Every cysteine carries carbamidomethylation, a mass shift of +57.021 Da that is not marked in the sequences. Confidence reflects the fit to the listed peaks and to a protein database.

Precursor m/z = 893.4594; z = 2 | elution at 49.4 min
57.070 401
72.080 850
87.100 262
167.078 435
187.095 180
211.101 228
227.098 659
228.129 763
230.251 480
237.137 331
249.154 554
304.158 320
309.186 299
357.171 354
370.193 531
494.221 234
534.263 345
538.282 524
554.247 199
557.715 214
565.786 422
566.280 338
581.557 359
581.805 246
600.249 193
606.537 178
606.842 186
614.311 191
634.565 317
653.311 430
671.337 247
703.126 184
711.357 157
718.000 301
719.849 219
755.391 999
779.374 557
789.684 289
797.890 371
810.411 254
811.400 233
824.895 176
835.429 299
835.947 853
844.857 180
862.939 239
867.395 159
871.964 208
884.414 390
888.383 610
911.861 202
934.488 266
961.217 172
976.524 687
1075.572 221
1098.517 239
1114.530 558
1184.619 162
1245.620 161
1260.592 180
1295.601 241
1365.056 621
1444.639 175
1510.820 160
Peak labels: {"y9": 976.524, "y10 +V": 1075.572, "y12^2 +EH": 671.337, "y14^2 +AP": 755.391, "b6": 711.357, "b7 +V": 810.411, "b15-NH3^2": 797.890, "V immonium": 72.080}
Proposed sequence: YIAPEHVPVQYGGLSR, 0.75; else other, 0.25
Observed mass: 1784.904 Da

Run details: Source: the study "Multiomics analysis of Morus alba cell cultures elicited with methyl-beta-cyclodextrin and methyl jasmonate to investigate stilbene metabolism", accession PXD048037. organism=Morus alba. Experimental condition: material: suspension culture cells; extract: total protein, phenol extraction, tryptic digest. The proteins were cleaved with trypsin. Fragmentation: CID; instrument: 6550 iFunnel Q-TOF LC/MS.